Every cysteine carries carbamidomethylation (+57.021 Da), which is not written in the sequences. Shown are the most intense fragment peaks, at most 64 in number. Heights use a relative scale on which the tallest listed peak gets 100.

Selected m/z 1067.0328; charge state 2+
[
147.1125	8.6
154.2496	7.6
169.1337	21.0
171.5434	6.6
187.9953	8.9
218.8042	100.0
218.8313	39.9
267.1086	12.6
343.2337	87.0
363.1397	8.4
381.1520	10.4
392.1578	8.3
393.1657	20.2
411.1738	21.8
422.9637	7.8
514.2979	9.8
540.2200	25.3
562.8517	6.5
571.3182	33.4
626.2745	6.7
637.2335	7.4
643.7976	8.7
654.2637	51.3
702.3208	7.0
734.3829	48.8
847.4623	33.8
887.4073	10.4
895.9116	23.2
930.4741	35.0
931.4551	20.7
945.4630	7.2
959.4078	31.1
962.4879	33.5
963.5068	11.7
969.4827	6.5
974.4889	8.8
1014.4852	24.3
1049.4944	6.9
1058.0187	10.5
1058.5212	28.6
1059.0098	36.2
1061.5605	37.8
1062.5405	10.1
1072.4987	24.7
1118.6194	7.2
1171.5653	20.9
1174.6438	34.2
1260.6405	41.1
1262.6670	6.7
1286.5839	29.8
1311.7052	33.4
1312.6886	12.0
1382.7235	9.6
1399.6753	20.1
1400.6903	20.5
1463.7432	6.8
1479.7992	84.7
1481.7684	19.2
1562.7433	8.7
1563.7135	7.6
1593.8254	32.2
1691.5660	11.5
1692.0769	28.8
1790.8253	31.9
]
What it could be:
#1 WSHENPAHLVDIYGGNPVK: 99%
Mods: none
Precursor mass error: +3.3 ppm
Cleavages seen: 15 of 18
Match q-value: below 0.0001
Neutral mass: 2132.051 Da
Stretches of unproven order: W1-S2, G15-N16, P17-V18
What each peak is:
y1 147.1125
internal HE 267.1086
y3 343.2337
internal HEN-H2O 363.1397
internal HEN 381.1520
internal YGGN 392.1578
b3-H2O 393.1657
b3 411.1738
y5 514.2979
b4 540.2200
y6 571.3182
b5-NH3 637.2335
b11²⁺ 643.7976
b5 654.2637
y7 734.3829
y8 847.4623
b16-NH3²⁺ 887.4073
b16²⁺ 895.9116
y17²⁺ 930.4741
y9-NH3 945.4630
b8 959.4078
y9 962.4879
precursor-H2O²⁺ 1058.0187
precursor-NH3²⁺ 1058.5212
y10 1061.5605
b9 1072.4987
b10 1171.5653
y11 1174.6438
b11 1286.5839
y12 1311.7052
y13 1382.7235
b12 1399.6753
b12 13C 1400.6903
y14 1479.7992
b13 1562.7433
y15 1593.8254
b16 1790.8253

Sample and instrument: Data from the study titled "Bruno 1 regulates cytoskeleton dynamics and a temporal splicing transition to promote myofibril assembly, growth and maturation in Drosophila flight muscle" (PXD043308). Sampled organism(s): Drosophila melanogaster. Conditions of this sample: material: flight muscle. The digesting enzyme was trypsin. Spectra were acquired by HCD fragmentation; the instrument was Q Exactive HF.